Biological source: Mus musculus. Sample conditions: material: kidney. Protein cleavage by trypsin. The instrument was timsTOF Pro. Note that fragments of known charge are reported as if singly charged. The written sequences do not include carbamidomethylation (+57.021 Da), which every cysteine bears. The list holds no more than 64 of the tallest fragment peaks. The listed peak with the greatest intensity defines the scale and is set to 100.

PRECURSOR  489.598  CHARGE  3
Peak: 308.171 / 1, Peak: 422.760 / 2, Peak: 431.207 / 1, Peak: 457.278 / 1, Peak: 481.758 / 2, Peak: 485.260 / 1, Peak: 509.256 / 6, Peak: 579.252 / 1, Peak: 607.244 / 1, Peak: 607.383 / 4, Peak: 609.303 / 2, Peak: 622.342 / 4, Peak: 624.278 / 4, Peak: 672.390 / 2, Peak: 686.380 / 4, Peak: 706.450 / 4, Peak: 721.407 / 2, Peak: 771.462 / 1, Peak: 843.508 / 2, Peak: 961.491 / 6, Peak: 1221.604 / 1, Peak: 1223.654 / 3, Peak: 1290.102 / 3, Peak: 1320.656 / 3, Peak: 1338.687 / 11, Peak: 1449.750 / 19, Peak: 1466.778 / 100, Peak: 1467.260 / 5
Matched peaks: {"607.383": "y4", "706.450": "y5", "843.508": "y6", "1223.654": "y9", "1338.687": "y10", "624.278": "b5", "1221.604": "b9", "607.244": "b5-17", "1466.778": "p"}
Interpretation: KDNEHHVFK(hib)VK, strong, 85%
Modified residues: hydroxyisobutyrylation on K9 | Formula: C66H103N19O19 | Bond coverage: 6 of 10 | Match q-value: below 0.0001 | Neutral mass: 1465.772 Da | Stretches of unproven order: N3-H5, F8-K9, V10-K11